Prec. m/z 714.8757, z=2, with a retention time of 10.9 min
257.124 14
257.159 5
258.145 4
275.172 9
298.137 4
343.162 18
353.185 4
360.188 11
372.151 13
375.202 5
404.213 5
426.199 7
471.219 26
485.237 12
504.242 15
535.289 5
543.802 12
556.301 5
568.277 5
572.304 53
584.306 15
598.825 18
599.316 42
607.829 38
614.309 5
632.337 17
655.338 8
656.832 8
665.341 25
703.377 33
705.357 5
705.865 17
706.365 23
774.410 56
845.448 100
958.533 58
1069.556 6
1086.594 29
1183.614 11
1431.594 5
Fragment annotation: y3 +EAR 375.202 | y4 +E 504.242 | y5 +K 632.337 | y6 +A 703.377 | y7 +A 774.410 | y8 +A 845.448 | y9 +L 958.533 | y10 +Q 1086.594 | y10(2+) 543.802 | y11(2+) +Q 607.829 | y12(2+) +D 665.341 | b3 +VDQ 343.162 | b4 +Q 471.219 | b5 +L 584.306 | b6 +A 655.338 | b11 1183.614 | y10-NH3 1069.556 | y10-NH3(2+) 535.289 | y11-H2O(2+) 598.825 | y11-NH3(2+) 599.316 | y12-NH3(2+) 656.832 | precursor-H2O(2+) 705.865 | precursor-NH3(2+) 706.365 | int. QQ 257.124 | int. KE 258.145 | int. DQQ 372.151 | int. DQQL 485.237
Likeliest peptide: VDQQLAAAKEEAR (99%)
Molecular formula: C59H101N19O22
Calculated mass: 1427.7369 Da
Error: -0.0 ppm
Intensity explained: 83%
Cleavages seen: 11 of 12
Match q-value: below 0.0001
From protein: Response regulator FrzS (frzS, Q1D4U9)
Species: Myxococcus xanthus
Measured neutral mass: 1427.737 Da
Residues the ladder does not order: A12-R13

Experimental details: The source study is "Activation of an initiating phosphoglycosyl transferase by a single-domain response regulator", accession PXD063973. Organism of origin: Myxococcus xanthus DK 1622. Recorded for this sample: strain: DK1622 background; material: cells. Proteolysis: trypsin. These are HCD spectra acquired on Orbitrap Exploris 480.